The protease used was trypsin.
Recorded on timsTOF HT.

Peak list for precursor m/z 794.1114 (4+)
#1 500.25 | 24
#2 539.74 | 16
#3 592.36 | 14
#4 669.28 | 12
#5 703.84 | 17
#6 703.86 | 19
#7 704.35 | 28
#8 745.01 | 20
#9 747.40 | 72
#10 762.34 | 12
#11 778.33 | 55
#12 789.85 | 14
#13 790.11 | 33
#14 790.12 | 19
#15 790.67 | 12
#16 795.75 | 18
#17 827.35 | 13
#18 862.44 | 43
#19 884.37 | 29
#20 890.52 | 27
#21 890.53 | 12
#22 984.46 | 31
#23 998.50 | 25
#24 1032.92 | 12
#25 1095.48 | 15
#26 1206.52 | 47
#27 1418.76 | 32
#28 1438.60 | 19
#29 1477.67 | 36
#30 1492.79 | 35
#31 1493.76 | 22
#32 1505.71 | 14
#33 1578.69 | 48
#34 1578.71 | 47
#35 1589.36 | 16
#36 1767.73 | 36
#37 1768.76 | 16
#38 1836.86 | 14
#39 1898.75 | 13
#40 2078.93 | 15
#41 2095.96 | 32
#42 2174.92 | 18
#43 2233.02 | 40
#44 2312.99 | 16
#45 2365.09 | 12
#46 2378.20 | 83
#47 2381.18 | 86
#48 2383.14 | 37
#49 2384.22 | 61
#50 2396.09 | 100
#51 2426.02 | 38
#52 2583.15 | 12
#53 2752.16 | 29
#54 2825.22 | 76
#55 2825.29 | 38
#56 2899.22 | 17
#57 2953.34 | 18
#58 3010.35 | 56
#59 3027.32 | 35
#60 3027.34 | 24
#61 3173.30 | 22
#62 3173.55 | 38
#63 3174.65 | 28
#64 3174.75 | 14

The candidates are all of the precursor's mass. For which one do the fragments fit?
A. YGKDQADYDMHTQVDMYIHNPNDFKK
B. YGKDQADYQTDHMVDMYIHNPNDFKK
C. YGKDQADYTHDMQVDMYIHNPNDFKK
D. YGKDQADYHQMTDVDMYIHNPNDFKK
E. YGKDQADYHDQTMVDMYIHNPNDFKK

D. Ion matches (b and y): 18 for A, 18 for B, 18 for C, 25 for D and 20 for E.

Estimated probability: 99%
Explained peaks: {"500.25": "y8(2+)", "539.74": "b9(2+)", "669.28": "b11(2+)", "703.84": "y11(2+)", "745.01": "y18(3+)", "778.33": "b7", "789.85": "parent-17(4+)", "862.44": "y7", "884.37": "b15(2+)", "984.46": "y16(2+)", "1206.52": "b10", "1438.60": "b12", "1767.73": "b15", "1836.86": "y15", "1898.75": "b16", "2078.93": "y17-17", "2095.96": "y17", "2174.92": "b18", "2233.02": "y18", "2396.09": "y19", "2426.02": "b20", "2752.16": "b23", "2825.22": "y23", "2899.22": "b24", "2953.34": "y24", "3010.35": "y25", "3027.32": "b25"}